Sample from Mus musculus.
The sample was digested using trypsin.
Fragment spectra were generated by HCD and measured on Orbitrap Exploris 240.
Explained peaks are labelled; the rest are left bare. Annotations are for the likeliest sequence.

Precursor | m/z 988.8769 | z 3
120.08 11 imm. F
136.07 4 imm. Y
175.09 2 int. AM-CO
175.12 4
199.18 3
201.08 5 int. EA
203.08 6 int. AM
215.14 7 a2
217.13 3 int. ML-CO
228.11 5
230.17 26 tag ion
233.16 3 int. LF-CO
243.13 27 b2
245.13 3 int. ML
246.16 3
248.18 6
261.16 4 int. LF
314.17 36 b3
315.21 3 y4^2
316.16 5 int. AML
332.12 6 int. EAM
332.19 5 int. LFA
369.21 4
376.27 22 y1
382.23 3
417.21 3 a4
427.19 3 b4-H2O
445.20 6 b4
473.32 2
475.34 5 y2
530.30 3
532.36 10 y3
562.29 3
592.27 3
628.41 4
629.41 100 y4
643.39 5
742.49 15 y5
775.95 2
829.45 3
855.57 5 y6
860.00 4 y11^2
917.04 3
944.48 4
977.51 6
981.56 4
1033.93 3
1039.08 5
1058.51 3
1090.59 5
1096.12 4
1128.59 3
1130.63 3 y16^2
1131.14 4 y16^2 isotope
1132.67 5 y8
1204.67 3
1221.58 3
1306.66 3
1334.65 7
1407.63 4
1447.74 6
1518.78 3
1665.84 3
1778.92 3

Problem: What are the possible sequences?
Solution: LEAMLFAIDEINK(tmt)DNYLLPGVK(tmt) (confidence 99%)

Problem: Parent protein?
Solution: Metabotropic glutamate receptor 3 (Grm3, Q9QYS2), residues 69 to 90.

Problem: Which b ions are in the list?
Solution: b2, b3 and b4.